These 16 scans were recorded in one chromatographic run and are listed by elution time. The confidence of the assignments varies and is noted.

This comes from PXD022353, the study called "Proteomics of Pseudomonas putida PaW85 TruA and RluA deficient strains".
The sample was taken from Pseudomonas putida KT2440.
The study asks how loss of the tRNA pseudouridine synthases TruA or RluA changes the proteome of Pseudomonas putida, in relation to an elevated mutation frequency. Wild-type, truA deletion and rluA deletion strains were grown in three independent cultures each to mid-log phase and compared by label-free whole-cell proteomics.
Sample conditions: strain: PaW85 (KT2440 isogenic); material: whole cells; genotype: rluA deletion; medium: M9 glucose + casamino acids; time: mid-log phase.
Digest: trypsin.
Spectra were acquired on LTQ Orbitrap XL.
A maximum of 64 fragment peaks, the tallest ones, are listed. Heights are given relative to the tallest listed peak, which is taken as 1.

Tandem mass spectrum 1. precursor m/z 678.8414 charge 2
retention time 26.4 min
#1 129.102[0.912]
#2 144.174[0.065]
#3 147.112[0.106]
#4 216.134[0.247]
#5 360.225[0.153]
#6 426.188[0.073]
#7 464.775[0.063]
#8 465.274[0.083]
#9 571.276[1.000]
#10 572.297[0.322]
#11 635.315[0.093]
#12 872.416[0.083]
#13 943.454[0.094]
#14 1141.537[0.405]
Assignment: SKPTADNAPN[Deamidated]AAAK (0.90)
Cleavages seen: 7 of 13
Protein's organism: Pseudomonas putida
Precursor neutral mass: 1355.668 Da
Explained peaks:
- y1, 147.112
- y4, 360.225
- y6, 572.297
- y9, 872.416
- y10, 943.454
- y12, 1141.537
- y12++, 571.276
- y13++, 635.315
- b2, 216.134
- y1-H2O, 129.102

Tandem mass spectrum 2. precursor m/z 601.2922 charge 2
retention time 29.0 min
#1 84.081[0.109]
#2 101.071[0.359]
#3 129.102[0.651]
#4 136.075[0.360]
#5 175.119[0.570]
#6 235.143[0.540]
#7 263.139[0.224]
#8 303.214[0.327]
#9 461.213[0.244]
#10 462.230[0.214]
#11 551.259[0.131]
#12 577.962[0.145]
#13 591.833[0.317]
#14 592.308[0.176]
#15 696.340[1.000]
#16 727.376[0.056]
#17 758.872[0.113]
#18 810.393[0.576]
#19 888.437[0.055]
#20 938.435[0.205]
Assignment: VYQNPHTGER at M+1 (0.99)
Cleavages seen: 6 of 9
Protein's organism: Pseudomonas putida
Precursor neutral mass: 1200.570 Da (M+1 peak)
Explained peaks:
- y1, 175.119
- y4, 462.230
- y6, 696.340
- y7, 810.393
- y8, 938.435
- y9++, 551.259
- b2, 263.139
- y8-NH3++, 461.213
- a2, 235.143
- immonium Q, 101.071
- immonium Y, 136.075

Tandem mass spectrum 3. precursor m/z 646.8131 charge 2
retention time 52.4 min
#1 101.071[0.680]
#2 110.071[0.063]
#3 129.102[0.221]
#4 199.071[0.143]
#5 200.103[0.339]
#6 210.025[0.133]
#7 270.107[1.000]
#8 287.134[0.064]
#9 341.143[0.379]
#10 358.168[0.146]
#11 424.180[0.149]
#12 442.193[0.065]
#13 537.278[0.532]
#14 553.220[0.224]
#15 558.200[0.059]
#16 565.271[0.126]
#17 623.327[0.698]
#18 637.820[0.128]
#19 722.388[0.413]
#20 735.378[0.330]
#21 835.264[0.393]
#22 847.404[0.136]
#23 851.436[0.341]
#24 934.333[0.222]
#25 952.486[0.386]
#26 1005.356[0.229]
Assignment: TN[Ammonia-loss]AATEVGAHGGPK (0.40)
Precursor neutral mass: 1291.612 Da
Explained peaks:
- y7, 623.327
- y8, 722.388
- y9, 851.436
- y10, 952.486
- b2, 199.071
- b3, 270.107
- b4, 341.143
- b5, 442.193
- y1-H2O, 129.102
- b5-H2O, 424.180
- b6-H2O, 553.220
- precursor-H2O++, 637.820
- immonium H, 110.071

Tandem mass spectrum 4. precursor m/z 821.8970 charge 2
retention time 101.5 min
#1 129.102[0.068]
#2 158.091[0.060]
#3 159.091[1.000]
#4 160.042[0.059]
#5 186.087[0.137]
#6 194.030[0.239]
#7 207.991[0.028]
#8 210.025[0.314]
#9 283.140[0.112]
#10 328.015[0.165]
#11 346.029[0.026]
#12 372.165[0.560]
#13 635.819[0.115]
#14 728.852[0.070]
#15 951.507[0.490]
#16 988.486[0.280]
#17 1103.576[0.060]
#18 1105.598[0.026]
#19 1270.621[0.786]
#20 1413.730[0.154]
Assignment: NAWPANPQVETATDK at M+1 (0.60)
Precursor neutral mass: 1641.779 Da (M+1 peak)
Explained peaks:
- y9, 988.486
- y12, 1270.621
- y12++, 635.819
- y13++, 728.852
- b2, 186.087
- b3, 372.165
- y1-H2O, 129.102
- a2, 158.091
- internal-PAN, 283.140
- immonium W, 159.091

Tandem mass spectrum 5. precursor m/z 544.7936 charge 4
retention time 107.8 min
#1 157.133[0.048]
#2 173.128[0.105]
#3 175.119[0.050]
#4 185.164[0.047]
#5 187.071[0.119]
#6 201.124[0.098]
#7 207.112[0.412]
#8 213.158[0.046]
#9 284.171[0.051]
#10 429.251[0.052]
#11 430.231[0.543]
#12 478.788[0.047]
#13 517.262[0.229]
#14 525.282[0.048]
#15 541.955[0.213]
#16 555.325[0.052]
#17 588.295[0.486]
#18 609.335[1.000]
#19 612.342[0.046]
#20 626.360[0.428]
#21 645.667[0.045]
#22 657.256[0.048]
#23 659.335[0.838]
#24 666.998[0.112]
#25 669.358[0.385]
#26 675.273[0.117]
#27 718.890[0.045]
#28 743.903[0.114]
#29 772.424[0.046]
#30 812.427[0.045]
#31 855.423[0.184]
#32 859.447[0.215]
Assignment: RPVGDKLSVNGVDVMPEVHK (0.60); alternatively RPVGDKLSVN[Deamidated]GVNVMPEVHK (0.10)
Precursor neutral mass: 2175.145 Da
Explained peaks, taking the likeliest candidate:
- y2, 284.171
- y5, 609.335
- b5, 525.282
- b13++, 669.358
- b14++, 718.890

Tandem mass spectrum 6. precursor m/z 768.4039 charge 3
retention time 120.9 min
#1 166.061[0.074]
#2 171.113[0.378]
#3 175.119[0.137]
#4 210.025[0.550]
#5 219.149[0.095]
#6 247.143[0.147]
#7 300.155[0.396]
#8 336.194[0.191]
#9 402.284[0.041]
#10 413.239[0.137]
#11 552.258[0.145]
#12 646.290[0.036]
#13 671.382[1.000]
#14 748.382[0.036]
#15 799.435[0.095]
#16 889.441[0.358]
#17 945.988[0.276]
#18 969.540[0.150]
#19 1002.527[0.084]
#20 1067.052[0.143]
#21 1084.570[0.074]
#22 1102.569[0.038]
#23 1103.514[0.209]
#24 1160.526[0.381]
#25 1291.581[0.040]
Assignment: VAELIGEHLQEN[Deamidated]GLQPGDVKR (0.98)
Cleavages seen: 11 of 20
Protein's organism: Pseudomonas putida
Precursor neutral mass: 2302.190 Da
Explained peaks:
- y1, 175.119
- y3, 402.284
- y6, 671.382
- y6++, 336.194
- y7, 799.435
- y9, 969.540
- y10, 1084.570
- y16++, 889.441
- y17++, 945.988
- y18++, 1002.527
- y19++, 1067.052
- y20++, 1102.569
- b2, 171.113
- b3, 300.155
- b4, 413.239

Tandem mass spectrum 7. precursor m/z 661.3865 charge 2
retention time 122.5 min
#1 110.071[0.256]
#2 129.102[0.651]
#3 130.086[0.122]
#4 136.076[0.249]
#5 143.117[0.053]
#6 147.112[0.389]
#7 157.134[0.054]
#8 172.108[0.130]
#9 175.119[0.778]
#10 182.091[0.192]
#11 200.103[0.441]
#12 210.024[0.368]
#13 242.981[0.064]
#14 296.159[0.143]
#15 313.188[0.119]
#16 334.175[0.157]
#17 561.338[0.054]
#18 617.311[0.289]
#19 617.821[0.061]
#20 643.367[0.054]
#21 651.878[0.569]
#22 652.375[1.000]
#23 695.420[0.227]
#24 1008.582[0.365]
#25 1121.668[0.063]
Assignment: QAIAELHQLGIK at M+1 (0.85)
Cleavages seen: 4 of 11
Protein's organism: Pseudomonas putida
Precursor neutral mass: 1320.758 Da (M+1 peak)
Explained peaks:
- y1, 147.112
- y6, 695.420
- y9, 1008.582
- y10, 1121.668
- y10++, 561.338
- b2, 200.103
- b3, 313.188
- y1-H2O, 129.102
- y1-NH3, 130.086
- b2-H2O, 182.091
- b3-NH3, 296.159
- a2, 172.108
- precursor-H2O++, 651.878
- precursor-NH3++, 652.375
- immonium H, 110.071

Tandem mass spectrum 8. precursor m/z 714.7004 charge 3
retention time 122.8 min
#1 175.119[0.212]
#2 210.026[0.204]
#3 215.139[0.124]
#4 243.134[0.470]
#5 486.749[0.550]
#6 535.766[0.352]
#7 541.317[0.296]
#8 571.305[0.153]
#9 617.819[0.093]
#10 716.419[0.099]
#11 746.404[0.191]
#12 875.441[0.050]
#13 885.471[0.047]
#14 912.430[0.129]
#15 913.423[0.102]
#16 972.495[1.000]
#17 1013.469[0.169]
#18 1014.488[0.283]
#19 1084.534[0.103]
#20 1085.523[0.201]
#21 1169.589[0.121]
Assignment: HYQKVEGLDVPESFVTHR at M+1 (0.90)
Cleavages seen: 5 of 17
Protein's organism: Pseudomonas putida
Precursor neutral mass: 2141.079 Da (M+1 peak)
Explained peaks:
- y1, 175.119
- y6, 746.404
- y7, 875.441
- y8, 972.495
- y8++, 486.749
- b9++, 535.766
- b10, 1169.589

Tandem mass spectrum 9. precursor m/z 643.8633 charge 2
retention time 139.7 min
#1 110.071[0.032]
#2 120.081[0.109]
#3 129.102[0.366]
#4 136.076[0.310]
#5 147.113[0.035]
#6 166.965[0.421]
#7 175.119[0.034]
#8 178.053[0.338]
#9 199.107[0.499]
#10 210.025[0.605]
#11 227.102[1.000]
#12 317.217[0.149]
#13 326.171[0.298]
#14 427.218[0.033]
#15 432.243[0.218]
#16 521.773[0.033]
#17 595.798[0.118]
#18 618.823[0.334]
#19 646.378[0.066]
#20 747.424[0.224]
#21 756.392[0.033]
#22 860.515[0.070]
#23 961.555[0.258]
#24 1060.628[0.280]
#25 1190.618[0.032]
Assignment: PEVTLTTLN[Deamidated]GLK (0.99)
Cleavages seen: 8 of 11
Protein's organism: Pseudomonas putida
Precursor neutral mass: 1285.712 Da
Explained peaks:
- y1, 147.113
- y3, 317.217
- y4, 432.243
- y6, 646.378
- y7, 747.424
- y8, 860.515
- y9, 961.555
- y10, 1060.628
- b2, 227.102
- b3, 326.171
- b4, 427.218
- y1-H2O, 129.102
- a2, 199.107

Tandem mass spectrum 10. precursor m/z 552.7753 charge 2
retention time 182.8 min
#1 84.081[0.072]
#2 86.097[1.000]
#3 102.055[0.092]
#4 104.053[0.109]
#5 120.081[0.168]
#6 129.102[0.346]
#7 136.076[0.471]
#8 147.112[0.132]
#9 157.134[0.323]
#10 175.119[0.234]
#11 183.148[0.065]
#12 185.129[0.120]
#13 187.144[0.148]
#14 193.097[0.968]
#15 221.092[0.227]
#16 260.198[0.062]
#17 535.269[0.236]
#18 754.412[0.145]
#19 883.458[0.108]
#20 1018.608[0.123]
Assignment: GYEFEAFLK at M+1 (0.99)
Cleavages seen: 4 of 8
Protein's organism: Pseudomonas putida
Precursor neutral mass: 1103.536 Da (M+1 peak)
Explained peaks:
- y1, 147.112
- y2, 260.198
- y6, 754.412
- y7, 883.458
- b2, 221.092
- y1-H2O, 129.102
- a2, 193.097
- immonium K-NH3, 84.081
- immonium L/I, 86.097
- immonium E, 102.055
- immonium F, 120.081
- immonium Y, 136.076

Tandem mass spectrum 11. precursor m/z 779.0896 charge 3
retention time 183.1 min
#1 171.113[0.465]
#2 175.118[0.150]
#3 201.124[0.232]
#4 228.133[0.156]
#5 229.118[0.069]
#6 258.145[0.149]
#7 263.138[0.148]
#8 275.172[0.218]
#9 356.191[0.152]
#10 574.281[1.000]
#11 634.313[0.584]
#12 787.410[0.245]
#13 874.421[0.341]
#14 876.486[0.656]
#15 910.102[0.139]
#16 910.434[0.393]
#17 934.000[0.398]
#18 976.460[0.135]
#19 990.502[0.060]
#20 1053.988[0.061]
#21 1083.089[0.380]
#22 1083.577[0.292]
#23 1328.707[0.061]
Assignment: AVANIN[Deamidated]GPIRDLLLGKDPSDQK (0.40)
Precursor neutral mass: 2334.247 Da
Explained peaks:
- y2, 275.172
- y5, 574.281
- y8, 874.421
- y12, 1328.707
- y16++, 876.486
- y17++, 934.000
- y20++, 1083.089
- b2, 171.113
- b4, 356.191
- y2-NH3, 258.145
- y10-NH3, 1083.577
- internal-IN[Deamidated]-CO, 201.124
- internal-NI, 228.133
- internal-IN[Deamidated], 229.118

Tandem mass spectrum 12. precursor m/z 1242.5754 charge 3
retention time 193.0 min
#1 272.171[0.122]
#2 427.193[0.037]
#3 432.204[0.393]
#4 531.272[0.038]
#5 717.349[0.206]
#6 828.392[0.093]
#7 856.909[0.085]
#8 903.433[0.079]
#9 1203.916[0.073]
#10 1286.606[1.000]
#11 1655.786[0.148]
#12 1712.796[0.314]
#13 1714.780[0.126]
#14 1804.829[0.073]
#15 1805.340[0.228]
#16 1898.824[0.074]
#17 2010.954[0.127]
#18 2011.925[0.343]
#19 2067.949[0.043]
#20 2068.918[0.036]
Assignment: AGQLTSMALPEHDMANTEIGPSGQPANTWWVC[Carbamidomethyl]PR at M+3 (0.25); alternatively AGQLTSMALPEHDMAN[Deamidated]TEIGPSGQPANTWWVC[Carbamidomethyl]PR at M+2 (0.20); alternatively AGQLTAMALPEHDM[Oxidation]ANTEIGPSGQPANTWWVC[Carbamidomethyl]PR at M+3 (0.05); alternatively AGQ[Deamidated]LTSMALPEHDMANTEIGPSGQPANTWWVC[Carbamidomethyl]PR at M+2 (0.05)
Precursor neutral mass: 3724.704 Da (M+3 peak)
Explained peaks, taking the likeliest candidate:
- y2, 272.171
- y3, 432.204
- y4, 531.272
- y5, 717.349
- y6, 903.433
- y10, 1286.606
- y14, 1655.786
- y14++, 828.392
- y15, 1712.796
- y15++, 856.909
- b19, 2010.954
- b20, 2067.949

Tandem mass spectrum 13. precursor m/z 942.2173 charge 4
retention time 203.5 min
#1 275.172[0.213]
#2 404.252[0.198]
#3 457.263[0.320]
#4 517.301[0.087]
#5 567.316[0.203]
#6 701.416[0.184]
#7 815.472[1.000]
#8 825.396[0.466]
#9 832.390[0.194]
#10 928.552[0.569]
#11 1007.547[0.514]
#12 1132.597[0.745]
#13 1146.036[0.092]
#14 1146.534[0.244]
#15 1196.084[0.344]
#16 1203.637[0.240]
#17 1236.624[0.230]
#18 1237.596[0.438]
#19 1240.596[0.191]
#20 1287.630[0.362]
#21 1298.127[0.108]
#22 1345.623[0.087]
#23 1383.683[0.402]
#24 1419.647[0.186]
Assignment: TLIEQC[Carbamidomethyl]DIPVFHDDQ[Deamidated]HGTAIVTAAGM[Oxidation]INALEIAGK (0.55); alternatively TLIEQ[Deamidated]C[Carbamidomethyl]DIPVFHDDQHGTAIVTAAGM[Oxidation]INALEIAGK (0.15); alternatively TLIEQC[Carbamidomethyl]DIPVFHDDQHGTAIVTAAGM[Oxidation]INALEIAGK at M+1 (0.10)
Precursor neutral mass: 3764.840 Da
Explained peaks, taking the likeliest candidate:
- y3, 275.172
- y5, 517.301
- y7, 701.416
- y8, 815.472
- y9, 928.552
- y11, 1132.597
- y12, 1203.637
- b4, 457.263
- b20++, 1146.534
- b21++, 1196.084
- b26++, 1419.647
- b5-H2O, 567.316
- b22-H2O++, 1237.596

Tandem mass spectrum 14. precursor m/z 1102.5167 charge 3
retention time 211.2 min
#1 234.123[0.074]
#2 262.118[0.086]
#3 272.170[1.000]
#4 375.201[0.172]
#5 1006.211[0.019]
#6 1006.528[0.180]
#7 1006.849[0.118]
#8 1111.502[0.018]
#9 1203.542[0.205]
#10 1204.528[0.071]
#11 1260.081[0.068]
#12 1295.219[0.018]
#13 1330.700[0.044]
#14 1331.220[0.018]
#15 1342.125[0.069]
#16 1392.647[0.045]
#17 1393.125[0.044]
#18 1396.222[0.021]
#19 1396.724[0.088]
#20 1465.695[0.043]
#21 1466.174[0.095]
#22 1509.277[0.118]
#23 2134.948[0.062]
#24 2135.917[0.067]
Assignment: unassigned
Precursor neutral mass: 3304.528 Da

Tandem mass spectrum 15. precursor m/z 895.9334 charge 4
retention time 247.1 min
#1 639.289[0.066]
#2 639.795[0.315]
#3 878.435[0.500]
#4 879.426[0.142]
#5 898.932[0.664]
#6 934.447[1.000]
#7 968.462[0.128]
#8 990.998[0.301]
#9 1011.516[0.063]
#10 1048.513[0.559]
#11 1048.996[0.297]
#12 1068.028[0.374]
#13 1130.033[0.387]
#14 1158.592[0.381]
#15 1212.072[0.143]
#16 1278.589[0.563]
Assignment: MVIGPVIDEGFYYDIAYERPFTPEDMAAIEK at M+1 (0.60)
Precursor neutral mass: 3579.704 Da (M+1 peak)
Explained peaks:
- y15++, 898.932
- y16++, 934.447
- y17++, 990.998
- y18++, 1048.513
- y19++, 1130.033
- b10, 1011.516
- b11, 1158.592

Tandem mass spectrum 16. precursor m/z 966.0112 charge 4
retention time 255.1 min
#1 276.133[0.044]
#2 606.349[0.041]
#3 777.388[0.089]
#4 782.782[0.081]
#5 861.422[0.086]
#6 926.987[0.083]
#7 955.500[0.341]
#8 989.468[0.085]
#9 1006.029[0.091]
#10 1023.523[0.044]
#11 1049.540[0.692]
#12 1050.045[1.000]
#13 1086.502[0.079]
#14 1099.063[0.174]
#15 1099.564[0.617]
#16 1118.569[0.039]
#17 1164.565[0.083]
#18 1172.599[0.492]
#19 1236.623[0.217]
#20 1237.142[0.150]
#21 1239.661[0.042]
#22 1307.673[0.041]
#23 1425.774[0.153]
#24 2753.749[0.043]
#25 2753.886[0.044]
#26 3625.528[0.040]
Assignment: GKIVEGQNITQAFQFVSTGNAELGFVALSQIYKDGK at M+3 (0.85); alternatively GKLVEGQNITQAFQFVSTGNAELGFVALSQIYKDGK at M+3 (0.05)
Cleavages seen: 9 of 35
Protein's organism: Pseudomonas putida
Precursor neutral mass: 3860.016 Da (M+3 peak)
Explained peaks, taking the likeliest candidate:
- y13, 1425.774
- y17++, 926.987
- y18++, 955.500
- y19++, 1006.029
- y20++, 1049.540
- y21++, 1099.063
- y22++, 1172.599
- y23++, 1236.623
- b12, 1239.661
- b10-NH3, 1023.523
- b24-NH3++, 1237.142
- internal-FQ, 276.133
- y20++ isotope, 1050.045
- y21++ isotope, 1099.564